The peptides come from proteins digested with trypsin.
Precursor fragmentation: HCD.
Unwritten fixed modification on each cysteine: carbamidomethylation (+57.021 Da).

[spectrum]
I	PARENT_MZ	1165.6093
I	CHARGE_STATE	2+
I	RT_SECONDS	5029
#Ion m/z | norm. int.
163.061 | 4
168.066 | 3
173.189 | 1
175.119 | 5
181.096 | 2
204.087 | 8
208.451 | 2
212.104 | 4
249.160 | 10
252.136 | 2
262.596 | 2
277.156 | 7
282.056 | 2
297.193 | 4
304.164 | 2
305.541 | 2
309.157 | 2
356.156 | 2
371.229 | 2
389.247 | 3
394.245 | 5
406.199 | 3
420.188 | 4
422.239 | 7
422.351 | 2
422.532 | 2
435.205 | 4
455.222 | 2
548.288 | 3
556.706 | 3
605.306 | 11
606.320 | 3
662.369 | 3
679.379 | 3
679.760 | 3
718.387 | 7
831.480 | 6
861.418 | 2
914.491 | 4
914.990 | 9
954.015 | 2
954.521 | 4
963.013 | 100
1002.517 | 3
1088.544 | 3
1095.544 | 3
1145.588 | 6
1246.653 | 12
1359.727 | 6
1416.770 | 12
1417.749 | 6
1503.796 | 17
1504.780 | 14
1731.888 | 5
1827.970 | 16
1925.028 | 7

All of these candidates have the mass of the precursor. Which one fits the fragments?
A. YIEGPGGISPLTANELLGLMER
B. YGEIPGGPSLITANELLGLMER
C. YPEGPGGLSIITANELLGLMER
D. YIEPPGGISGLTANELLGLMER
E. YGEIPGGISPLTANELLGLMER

YIEPPGGISGLTANELLGLMER, candidate D. The number of matched b and y ions is 14 for A, 10 for B, 10 for C, 18 for D and 10 for E.

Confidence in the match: almost certain
Peak labels: 175.12: y1, 304.16: y2, 435.21: y3, 548.29: y4, 605.31: y5, 718.39: y6, 831.48: y7, 1145.59: y10, 1246.65: y11, 1359.73: y12, 1416.77: y13, 1503.80: y14, 1827.97: y18, 914.49: y18++, 1925.03: y19, 963.01: y19++, 277.16: b2, 406.20: b3, 954.02: y19-H2O++, 249.16: a2, 212.10: PGG internal, 252.14: PPG internal, 309.16: PPGG internal, 371.23: ISGL internal, 422.24: PPGGI internal, 954.52: y19-H2O++ 13C